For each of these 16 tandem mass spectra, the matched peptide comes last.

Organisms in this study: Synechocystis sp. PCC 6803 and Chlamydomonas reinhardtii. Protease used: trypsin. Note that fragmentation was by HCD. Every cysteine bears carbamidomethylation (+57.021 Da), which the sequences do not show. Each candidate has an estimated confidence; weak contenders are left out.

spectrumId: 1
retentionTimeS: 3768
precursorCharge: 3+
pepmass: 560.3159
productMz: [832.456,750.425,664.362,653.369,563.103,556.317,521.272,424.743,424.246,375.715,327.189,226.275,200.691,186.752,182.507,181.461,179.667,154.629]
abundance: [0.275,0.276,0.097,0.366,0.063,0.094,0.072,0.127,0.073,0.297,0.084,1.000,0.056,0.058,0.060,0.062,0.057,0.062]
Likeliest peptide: LPTPPSAPAPPPAAAAPR
Confidence: highly likely, 90%
Calculated mass: 1677.9202 Da; Cleavages seen: 5 of 17; Order taken from the database: L1-A7, P8-A9, A13-R18
Fragment annotation: 327.189 = y7(2+), 375.715 = y8(2+), 424.246 = y9(2+), 521.272 = internal-PPSAPA, 556.317 = y6, 653.369 = y7, 664.362 = b7, 750.425 = y8, 832.456 = b9

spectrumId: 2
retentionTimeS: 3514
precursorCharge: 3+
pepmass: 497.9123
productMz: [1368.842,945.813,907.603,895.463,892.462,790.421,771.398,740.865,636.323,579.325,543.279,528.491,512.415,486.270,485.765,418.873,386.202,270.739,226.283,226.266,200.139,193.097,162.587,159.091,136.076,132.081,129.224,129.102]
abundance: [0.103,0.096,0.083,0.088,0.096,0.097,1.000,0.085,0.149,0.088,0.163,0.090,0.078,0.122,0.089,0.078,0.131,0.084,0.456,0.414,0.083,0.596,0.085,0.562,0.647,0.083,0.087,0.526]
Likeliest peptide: GYWDAKPEQLER
Confidence: highly likely, 90%
Calculated mass: 1490.7154 Da; Cleavages seen: 4 of 11; Order taken from the database: G1-Y2, A5-K6, P7-R12
Fragment annotation: 136.076 = Y immonium, 159.091 = W immonium, 193.097 = a2, 200.139 = internal-AK, 386.202 = y6(2+), 485.765 = y8(2+), 543.279 = y9(2+), 636.323 = y10(2+), 771.398 = y6

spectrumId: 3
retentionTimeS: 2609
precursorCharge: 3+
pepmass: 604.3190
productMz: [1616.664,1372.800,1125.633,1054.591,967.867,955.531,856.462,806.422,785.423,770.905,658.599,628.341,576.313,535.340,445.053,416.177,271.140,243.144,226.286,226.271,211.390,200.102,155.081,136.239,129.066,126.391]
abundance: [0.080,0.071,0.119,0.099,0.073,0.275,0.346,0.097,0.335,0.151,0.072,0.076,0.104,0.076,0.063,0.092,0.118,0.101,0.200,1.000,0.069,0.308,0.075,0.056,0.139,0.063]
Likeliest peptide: AGAAAGSAEAVVAGAGERPAK
Confidence: highly likely, 90%
Calculated mass: 1809.9333 Da; Cleavages seen: 8 of 20; Order taken from the database: A1-G2, A5-E9, G14-K21
Fragment annotation: 129.066 = b2, 200.102 = b3, 243.144 = a4, 271.140 = b4, 770.905 = y17(2+), 785.423 = y8, 806.422 = y18(2+), 856.462 = y9, 955.531 = y10, 1054.591 = y11, 1125.633 = y12

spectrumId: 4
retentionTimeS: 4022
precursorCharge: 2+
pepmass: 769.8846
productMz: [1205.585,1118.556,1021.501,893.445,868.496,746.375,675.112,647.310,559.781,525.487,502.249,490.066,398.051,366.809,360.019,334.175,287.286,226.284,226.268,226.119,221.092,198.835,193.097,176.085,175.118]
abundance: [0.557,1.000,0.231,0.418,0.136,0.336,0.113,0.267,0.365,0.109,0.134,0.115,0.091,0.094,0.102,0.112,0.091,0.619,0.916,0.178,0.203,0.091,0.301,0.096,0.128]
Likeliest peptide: GYISPQFVTNQER
Confidence: almost certain, 99%
Calculated mass: 1537.7525 Da; Cleavages seen: 8 of 12; Order taken from the database: G1-Y2, T9-E12
Fragment annotation: 175.118 = y1, 193.097 = a2, 221.092 = b2, 226.119 = internal-PQ, 334.175 = b3, 502.249 = y8-H2O(2+), 559.781 = y9(2+), 647.310 = y5, 746.375 = y6, 893.445 = y7, 1021.501 = y8, 1118.556 = y9, 1205.585 = y10

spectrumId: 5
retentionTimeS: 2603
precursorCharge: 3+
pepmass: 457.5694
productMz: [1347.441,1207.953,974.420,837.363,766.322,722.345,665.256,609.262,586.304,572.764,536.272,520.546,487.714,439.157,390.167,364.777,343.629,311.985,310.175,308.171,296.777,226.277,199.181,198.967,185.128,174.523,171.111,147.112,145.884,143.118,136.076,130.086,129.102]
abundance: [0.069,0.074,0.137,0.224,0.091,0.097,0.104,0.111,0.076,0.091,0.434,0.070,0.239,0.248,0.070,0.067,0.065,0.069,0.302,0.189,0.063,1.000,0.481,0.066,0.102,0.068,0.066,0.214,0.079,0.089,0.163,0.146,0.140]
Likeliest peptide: LIAVHADDPEYK
Confidence: almost certain, 99%
Calculated mass: 1369.6878 Da; Cleavages seen: 7 of 11; Order taken from the database: A3-V4, P9-E10
Fragment annotation: 129.102 = y1-H2O, 130.086 = y1-NH3, 136.076 = Y immonium, 143.118 = internal-AV-CO, 147.112 = y1, 171.111 = internal-AV, 185.128 = internal-IA, 199.181 = a2, 308.171 = internal-AVH, 310.175 = y2, 390.167 = internal-PEY, 439.157 = internal-HADD, 487.714 = y8(2+), 536.272 = y4, 572.764 = y10(2+), 766.322 = y6, 837.363 = y7, 974.420 = y8

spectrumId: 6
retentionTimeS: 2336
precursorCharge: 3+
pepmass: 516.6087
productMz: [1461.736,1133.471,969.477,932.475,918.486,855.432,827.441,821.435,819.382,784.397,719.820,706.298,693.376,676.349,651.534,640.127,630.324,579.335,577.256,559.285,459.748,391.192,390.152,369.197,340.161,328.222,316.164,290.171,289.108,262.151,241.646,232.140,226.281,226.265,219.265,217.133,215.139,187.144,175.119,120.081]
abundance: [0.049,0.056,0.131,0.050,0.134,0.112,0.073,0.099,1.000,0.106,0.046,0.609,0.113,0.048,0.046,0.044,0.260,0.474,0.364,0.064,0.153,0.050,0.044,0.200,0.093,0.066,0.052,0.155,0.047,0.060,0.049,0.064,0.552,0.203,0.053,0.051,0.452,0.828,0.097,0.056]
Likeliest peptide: KGEPFAPGANPLHGR
Confidence: almost certain, 99%
Calculated mass: 1546.8005 Da; Cleavages seen: 10 of 14; Order taken from the database: K1-F5
Fragment annotation: 120.081 = F immonium, 175.119 = y1, 232.140 = y2, 241.646 = y4(2+), 290.171 = y5(2+), 316.164 = internal-PFA, 340.161 = internal-PGAN, 369.197 = y3, 459.748 = y9(2+), 559.285 = b5, 579.335 = y5, 630.324 = b6, 676.349 = y6-NH3, 693.376 = y6, 784.397 = b8, 821.435 = y8, 827.441 = a9, 855.432 = b9, 918.486 = y9, 969.477 = b10

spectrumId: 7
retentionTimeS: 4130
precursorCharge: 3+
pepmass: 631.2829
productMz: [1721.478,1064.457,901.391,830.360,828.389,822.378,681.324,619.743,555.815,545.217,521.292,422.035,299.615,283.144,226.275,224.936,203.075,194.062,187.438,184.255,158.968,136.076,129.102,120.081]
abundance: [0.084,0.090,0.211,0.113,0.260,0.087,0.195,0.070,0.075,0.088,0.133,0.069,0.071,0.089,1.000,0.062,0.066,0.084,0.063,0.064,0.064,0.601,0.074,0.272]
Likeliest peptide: ADGIKDDDAYFCSLSSK
Confidence: highly likely, 90%
Calculated mass: 1890.8306 Da; Cleavages seen: 5 of 16; Order taken from the database: A1-D8, S13-K17
Fragment annotation: 120.081 = F immonium, 129.102 = y1-H2O, 136.076 = Y immonium, 521.292 = y5, 681.324 = y6, 828.389 = y7, 830.360 = b8, 901.391 = b9, 1064.457 = b10

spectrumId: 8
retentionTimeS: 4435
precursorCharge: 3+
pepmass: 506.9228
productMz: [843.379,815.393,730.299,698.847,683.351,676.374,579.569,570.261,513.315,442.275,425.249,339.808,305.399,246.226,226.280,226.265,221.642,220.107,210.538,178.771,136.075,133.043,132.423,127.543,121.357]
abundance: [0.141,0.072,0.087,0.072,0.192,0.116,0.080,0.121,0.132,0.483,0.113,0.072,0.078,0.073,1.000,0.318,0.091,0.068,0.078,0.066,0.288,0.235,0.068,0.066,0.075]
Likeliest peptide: GVHFEICYAPGLR
Confidence: highly likely, 90%
Calculated mass: 1517.7449 Da; Cleavages seen: 5 of 12; Order taken from the database: G1-E5, P10-R13
Fragment annotation: 133.043 = C(cam) immonium, 136.075 = Y immonium, 221.642 = y4(2+), 425.249 = y4-NH3, 442.275 = y4, 513.315 = y5, 570.261 = b5, 676.374 = y6, 683.351 = b6, 843.379 = b7

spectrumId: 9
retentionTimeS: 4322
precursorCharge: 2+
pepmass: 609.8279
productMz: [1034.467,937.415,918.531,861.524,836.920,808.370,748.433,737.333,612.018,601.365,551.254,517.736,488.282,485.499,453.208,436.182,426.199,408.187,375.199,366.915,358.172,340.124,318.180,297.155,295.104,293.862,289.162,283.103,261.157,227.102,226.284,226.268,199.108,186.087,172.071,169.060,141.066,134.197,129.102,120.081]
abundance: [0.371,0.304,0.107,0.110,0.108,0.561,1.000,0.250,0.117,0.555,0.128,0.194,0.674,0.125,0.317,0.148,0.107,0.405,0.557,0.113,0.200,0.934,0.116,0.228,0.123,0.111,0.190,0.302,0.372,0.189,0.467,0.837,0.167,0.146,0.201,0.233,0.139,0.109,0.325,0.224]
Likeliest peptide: EGNGLFIINNK
Confidence: almost certain, 99%
Calculated mass: 1217.6404 Da; Cleavages seen: 7 of 10; Order taken from the database: E1-N3, N10-K11
Fragment annotation: 120.081 = F immonium, 129.102 = y1-H2O, 169.060 = b2-H2O, 172.071 = internal-GN, 261.157 = y2, 283.103 = b3-H2O, 318.180 = internal-GLF, 340.124 = b4-H2O, 358.172 = y3-NH3, 375.199 = y3, 453.208 = b5-H2O, 488.282 = y4, 601.365 = y5, 748.433 = y6, 861.524 = y7, 918.531 = y8

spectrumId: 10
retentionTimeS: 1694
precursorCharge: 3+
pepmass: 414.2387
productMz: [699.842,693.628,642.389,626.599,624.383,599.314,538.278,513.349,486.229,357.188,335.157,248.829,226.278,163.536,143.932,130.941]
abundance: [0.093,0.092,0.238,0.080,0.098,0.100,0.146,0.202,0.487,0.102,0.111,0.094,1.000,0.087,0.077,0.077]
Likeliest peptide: RAEELELRPK
Confidence: highly likely, 90%
Calculated mass: 1239.6935 Da; Cleavages seen: 4 of 9; Order taken from the database: R1-E3, L7-K10
Fragment annotation: 357.188 = b3, 486.229 = b4, 513.349 = y4, 599.314 = b5, 624.383 = y5-H2O, 642.389 = y5

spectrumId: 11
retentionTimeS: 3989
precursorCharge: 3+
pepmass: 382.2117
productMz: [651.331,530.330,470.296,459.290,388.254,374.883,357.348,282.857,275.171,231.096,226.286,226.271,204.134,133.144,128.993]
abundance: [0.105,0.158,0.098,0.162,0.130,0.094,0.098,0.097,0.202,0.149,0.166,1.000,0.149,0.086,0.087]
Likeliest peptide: AATEELAALAGK
Confidence: highly likely, 90%
Calculated mass: 1143.6136 Da; Cleavages seen: 5 of 11; Order taken from the database: A1-L6, G11-K12
Fragment annotation: 204.134 = y2, 275.171 = y3, 388.254 = y4, 459.290 = y5, 530.330 = y6

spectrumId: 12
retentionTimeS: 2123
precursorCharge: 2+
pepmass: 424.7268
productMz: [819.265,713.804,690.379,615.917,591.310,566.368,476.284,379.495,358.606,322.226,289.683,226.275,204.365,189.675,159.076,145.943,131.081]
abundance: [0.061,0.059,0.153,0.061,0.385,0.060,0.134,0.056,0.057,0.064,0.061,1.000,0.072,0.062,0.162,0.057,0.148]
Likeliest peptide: SAVDSLTR
Confidence: highly likely, 90%
Calculated mass: 847.4399 Da; Cleavages seen: 3 of 7; Order taken from the database: S1-A2, S5-R8
Fragment annotation: 131.081 = a2, 159.076 = b2, 476.284 = y4, 591.310 = y5, 690.379 = y6

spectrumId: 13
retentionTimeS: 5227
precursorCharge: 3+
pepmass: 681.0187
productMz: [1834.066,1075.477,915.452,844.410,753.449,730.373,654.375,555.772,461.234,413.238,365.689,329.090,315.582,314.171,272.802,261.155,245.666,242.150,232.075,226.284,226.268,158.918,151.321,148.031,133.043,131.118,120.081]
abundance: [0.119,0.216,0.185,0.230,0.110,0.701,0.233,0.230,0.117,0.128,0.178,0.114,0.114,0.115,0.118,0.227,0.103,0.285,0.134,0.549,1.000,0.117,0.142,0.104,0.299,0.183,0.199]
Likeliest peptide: LQVAELVAAACANPTAAENK
Confidence: highly likely, 90%
Calculated mass: 2040.0310 Da; Cleavages seen: 9 of 19; Order taken from the database: L1-Q2, V3-L6, P14-A16, A17-E18, N19-K20
Fragment annotation: 133.043 = C(cam) immonium, 242.150 = b2, 261.155 = y2, 314.171 = internal-AEL, 365.689 = y7(2+), 413.238 = internal-VAEL, 461.234 = y4, 654.375 = b6, 730.373 = y7, 753.449 = b7, 844.410 = y8, 915.452 = y9, 1075.477 = y10

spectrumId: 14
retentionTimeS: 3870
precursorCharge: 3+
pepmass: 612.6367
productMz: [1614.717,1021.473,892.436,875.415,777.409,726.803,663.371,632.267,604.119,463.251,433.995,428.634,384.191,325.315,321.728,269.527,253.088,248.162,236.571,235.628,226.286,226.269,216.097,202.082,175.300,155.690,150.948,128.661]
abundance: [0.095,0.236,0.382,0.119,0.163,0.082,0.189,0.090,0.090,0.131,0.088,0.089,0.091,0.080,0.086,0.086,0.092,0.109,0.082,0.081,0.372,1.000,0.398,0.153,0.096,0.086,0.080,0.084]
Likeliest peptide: TNVSVSNLEDNSLNTTK
Confidence: highly likely, 90%
Calculated mass: 1834.8908 Da; Cleavages seen: 7 of 16; Order taken from the database: T1-N2, V3-L8, S12-L13, N14-T15, T16-K17
Fragment annotation: 216.097 = b2, 248.162 = y2, 384.191 = b4-H2O, 463.251 = y4, 663.371 = y6, 777.409 = y7, 875.415 = y8-NH3, 892.436 = y8, 1021.473 = y9

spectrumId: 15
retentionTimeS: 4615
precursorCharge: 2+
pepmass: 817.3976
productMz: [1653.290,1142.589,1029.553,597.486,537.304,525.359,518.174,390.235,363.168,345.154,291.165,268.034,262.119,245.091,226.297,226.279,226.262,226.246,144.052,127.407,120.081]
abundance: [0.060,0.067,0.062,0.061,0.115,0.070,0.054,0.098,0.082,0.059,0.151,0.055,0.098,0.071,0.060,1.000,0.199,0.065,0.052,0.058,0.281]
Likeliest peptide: FNTENTYQVFVGSK
Confidence: highly likely, 90%
Calculated mass: 1632.7784 Da; Cleavages seen: 6 of 13; Order taken from the database: F1-N2, N5-V9, G12-K14
Fragment annotation: 120.081 = F immonium, 245.091 = b2-NH3, 262.119 = b2, 291.165 = y3, 345.154 = b3-H2O, 363.168 = b3, 390.235 = y4, 537.304 = y5, 1142.589 = y10

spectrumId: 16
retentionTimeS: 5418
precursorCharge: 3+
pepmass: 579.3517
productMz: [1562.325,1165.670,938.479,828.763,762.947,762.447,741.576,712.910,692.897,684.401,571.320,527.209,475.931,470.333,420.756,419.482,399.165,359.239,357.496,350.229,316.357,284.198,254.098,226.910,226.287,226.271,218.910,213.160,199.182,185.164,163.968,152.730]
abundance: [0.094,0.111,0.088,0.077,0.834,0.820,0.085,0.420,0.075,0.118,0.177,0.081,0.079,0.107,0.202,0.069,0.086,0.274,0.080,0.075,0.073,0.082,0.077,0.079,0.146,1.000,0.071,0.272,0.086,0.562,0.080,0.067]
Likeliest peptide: LVVGLLVSDRPIDALR
Confidence: highly likely, 90%
Calculated mass: 1735.0356 Da; Cleavages seen: 6 of 15; Order taken from the database: L1-V2, G4-L6, V7-D9, P11-D13, A14-R16
Fragment annotation: 185.164 = a2, 213.160 = b2, 284.198 = internal-GLL, 359.239 = y3, 420.756 = y7(2+), 571.320 = y10(2+), 684.401 = y6, 712.910 = y13(2+), 762.447 = y14(2+), 762.947 = y14(2+) isotope